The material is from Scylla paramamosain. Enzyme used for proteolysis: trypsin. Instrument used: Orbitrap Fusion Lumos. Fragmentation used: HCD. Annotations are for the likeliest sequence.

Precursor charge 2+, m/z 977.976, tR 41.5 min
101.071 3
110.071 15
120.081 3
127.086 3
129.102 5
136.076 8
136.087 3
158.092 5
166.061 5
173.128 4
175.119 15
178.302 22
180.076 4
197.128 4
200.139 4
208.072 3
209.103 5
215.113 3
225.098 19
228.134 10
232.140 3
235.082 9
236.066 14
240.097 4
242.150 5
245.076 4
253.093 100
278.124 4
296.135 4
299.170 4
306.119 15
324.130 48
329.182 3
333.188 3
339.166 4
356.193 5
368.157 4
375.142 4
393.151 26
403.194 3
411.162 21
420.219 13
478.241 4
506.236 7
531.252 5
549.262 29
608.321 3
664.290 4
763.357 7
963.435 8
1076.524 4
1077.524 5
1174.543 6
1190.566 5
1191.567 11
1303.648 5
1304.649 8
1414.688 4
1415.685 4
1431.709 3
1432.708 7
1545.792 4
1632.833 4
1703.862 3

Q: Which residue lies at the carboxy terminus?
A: Arginine, symbol R.

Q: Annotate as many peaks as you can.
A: 175.119 is y1, 232.140 is y2, 333.188 is y3, 420.219 is y4, 549.262 is y5, 664.290 is y6, 763.357 is y7, 963.435 is y9, 1076.524 is y10, 1190.566 is y11, 1303.648 is y12, 1431.709 is y13, 253.093 is b2, 324.130 is b3, 411.162 is b4, 158.092 is y1-17, 215.113 is y2-17, 403.194 is y4-17, 531.252 is y5-18, 1414.688 is y13-17, 235.082 is b2-18, 306.119 is b3-18, 393.151 is b4-18, 506.236 is b5-18, 225.098 is a2, 296.135 is a3, 200.139 is internal IN-28, 209.103 is internal HA, 228.134 is internal IN, 242.150 is internal IQ, 245.076 is internal DE, 299.170 is internal NIA, 329.182 is internal SIQ, 356.193 is internal QIN, 101.071 is imm Q, 110.071 is imm H, 1077.524 is y10 M+1, 1304.649 is y12 M+1, 1415.685 is y13-17 M+1

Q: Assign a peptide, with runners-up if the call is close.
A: DHASIQINIAEVDESTGR 0.99

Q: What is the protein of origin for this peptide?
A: 40S ribosomal protein S21 (O3P69_017252, A0AAW0TVK1), residues 28 to 45; the same sequence is also encoded elsewhere (other genes: 1).

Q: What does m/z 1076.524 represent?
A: The peak at m/z 1076.524 is y10: the last 10 residues (IAEVDESTGR), charge 1+.

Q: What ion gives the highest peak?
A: The ion observed at m/z 253.093 is b2. It represents the first 2 residues (DH), charge 1+.